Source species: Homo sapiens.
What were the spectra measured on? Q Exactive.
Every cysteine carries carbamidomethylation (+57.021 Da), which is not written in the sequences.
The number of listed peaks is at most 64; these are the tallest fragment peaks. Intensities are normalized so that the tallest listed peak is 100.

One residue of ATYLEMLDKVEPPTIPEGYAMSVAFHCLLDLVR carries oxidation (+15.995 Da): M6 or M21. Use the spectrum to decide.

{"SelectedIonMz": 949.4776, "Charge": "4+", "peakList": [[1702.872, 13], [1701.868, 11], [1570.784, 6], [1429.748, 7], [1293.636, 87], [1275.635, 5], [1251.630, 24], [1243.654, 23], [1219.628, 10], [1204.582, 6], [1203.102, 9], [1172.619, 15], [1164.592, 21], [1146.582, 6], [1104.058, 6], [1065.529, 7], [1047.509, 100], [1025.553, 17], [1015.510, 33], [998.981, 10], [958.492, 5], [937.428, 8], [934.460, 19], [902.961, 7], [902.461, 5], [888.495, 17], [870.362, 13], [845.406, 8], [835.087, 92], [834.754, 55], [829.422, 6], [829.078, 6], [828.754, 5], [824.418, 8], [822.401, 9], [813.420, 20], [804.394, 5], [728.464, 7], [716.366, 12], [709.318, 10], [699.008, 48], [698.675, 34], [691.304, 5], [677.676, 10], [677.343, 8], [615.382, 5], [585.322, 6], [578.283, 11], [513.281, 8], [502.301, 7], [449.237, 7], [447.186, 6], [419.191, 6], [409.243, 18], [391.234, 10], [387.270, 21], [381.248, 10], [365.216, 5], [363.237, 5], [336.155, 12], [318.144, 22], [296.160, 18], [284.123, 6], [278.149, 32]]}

The answer is M21, corresponding to ATYLEMLDKVEPPTIPEGYAM[Oxidation]SVAFHCLLDLVR. The fragment evidence, y22+++ at 834.754, y18++ at 1047.509 and b11+ at 1293.636, agrees with M21 but not with M6.

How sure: 99%
Marked peaks:
278.149: int. PPT-H2O
284.123: int. PEG
296.160: int. PPT
318.144: b3-H2O+
336.155: b3+
387.270: y3+
409.243: int. PPTI
447.186: int. PEGY
449.237: b4+
502.301: y4+
513.281: y8++
578.283: b5+
615.382: y5+
691.304: b6-H2O+
698.675: y18+++
699.008: y18+++ 13C
709.318: b6+
728.464: y6+
804.394: b7-H2O+
822.401: b7+
824.418: y14++
834.754: y22+++
835.087: y22+++ 13C
888.495: y7+
902.461: y16-CH4SO++
902.961: y16-CH4SO++ 13C
934.460: y16++
937.428: b8+
998.981: y17++
1015.510: y18-CH4SO++
1025.553: y8+
1047.509: y18++
1065.529: b9+
1104.058: y19++
1146.582: b10-H2O+
1164.592: b10+
1172.619: y9+
1203.102: y21++
1219.628: y22-CH4SO++
1243.654: y10+
1251.630: y22++
1275.635: b11-H2O+
1293.636: b11+
1429.748: y12+
1570.784: b14-H2O+
1701.868: b15+
1702.872: b15+ 13C